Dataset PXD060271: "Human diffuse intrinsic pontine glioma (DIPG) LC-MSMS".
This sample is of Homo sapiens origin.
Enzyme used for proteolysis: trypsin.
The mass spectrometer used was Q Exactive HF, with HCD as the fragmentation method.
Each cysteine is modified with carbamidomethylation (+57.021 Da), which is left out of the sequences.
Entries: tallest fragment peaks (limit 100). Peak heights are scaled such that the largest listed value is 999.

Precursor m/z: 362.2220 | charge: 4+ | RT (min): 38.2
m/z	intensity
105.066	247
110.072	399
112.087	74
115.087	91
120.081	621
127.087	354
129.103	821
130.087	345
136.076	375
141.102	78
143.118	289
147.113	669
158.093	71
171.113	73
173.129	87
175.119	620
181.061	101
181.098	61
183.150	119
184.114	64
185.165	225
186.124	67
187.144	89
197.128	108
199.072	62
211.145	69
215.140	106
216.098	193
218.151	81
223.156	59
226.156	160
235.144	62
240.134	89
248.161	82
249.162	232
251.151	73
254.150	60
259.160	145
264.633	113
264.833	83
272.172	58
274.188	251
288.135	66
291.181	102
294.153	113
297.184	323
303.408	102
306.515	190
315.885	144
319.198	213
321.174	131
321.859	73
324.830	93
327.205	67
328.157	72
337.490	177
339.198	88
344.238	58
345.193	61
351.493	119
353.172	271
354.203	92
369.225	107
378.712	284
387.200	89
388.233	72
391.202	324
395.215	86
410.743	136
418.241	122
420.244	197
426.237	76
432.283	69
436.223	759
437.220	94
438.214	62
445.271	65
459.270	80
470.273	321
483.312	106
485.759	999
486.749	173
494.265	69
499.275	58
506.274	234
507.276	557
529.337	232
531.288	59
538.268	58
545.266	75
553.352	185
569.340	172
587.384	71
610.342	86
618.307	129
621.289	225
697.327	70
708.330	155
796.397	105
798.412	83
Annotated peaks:
* 110.072 = imm H
* 112.087 = imm R-NH3
* 129.103 = y1-H2O
* 130.087 = y1-NH3
* 147.113 = y1
* 218.151 = y2
* 306.515 = b8+++
* 319.198 = y3
* 345.193 = b6-H2O++
* 354.203 = b6++
* 395.215 = b3
* 410.743 = b7++
* 432.283 = y4
* 459.270 = b8++
* 499.275 = b9-NH3++
* 529.337 = y5
* 610.342 = b5
Likeliest peptide: RTHSKPLPPLTAK (99%)
Mods: none
Elemental formula: C65H112N20O17
Theoretical neutral mass: 1444.8514 Da
Explained intensity: 21%
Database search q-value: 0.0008
Protein: Inner nuclear membrane protein Man1 (LEMD3, Q9Y2U8)
Residues: 288-300
Residues the ladder does not order: R1-H3, S4-K5